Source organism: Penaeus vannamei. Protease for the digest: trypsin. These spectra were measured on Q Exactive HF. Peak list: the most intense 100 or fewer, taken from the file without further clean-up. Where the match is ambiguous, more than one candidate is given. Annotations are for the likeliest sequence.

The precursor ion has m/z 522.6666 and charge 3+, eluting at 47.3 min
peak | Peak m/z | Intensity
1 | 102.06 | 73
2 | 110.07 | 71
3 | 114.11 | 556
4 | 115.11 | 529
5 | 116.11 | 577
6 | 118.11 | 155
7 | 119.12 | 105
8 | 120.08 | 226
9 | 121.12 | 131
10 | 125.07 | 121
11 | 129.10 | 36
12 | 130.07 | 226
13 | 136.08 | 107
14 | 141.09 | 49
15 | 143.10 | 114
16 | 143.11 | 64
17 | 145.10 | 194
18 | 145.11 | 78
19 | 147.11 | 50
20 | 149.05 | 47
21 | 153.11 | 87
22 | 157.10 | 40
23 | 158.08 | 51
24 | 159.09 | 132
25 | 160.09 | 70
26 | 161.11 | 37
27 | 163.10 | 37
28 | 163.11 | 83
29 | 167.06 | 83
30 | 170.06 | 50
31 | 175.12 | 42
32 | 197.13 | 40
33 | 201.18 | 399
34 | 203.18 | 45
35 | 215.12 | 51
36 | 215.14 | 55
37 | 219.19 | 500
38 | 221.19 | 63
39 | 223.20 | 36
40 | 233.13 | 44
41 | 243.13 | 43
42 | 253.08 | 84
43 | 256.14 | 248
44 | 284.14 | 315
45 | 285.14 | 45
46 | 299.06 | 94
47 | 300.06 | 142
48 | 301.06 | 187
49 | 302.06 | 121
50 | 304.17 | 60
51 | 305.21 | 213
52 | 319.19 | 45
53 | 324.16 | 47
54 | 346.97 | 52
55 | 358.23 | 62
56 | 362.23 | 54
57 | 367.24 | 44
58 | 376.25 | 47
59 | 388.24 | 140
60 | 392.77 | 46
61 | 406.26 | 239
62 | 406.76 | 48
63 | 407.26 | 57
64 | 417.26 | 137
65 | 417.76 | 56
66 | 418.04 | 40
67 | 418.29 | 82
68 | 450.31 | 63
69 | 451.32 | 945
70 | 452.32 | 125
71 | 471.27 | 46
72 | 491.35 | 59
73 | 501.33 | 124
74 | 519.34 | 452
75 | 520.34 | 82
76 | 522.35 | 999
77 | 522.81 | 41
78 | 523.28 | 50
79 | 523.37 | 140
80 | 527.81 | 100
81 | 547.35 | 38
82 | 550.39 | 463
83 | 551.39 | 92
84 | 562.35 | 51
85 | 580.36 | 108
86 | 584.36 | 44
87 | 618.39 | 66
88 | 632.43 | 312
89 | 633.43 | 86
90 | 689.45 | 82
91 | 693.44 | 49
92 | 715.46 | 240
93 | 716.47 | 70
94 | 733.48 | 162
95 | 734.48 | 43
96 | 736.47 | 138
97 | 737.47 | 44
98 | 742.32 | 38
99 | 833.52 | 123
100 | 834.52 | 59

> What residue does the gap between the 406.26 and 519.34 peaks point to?
The spacing comes out at 113.08. That corresponds to leucine or isoleucine (L/I), residue mass 113.08.

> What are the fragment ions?
mz,ion
114.11,reporter
115.11,reporter
116.11,reporter
118.11,reporter
119.12,reporter
121.12,reporter
159.09,W immonium
305.21,cleaved tag
406.26,b1
407.26,b1 isotope
417.26,y4^2
417.76,y4^2 isotope
451.32,y1
452.32,y1 isotope
491.35,a2
501.33,b2-H2O
519.34,b2
520.34,b2 isotope
550.39,y2
551.39,y2 isotope
632.43,b3
633.43,b3 isotope
715.46,b4-H2O
716.47,b4-H2O isotope
733.48,b4
734.48,b4 isotope
736.47,y3
737.47,y3 isotope
833.52,y4
834.52,y4 isotope

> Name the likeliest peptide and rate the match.
[iTRAQ8plex]-TILTPWVK[iTRAQ8plex], probability 99%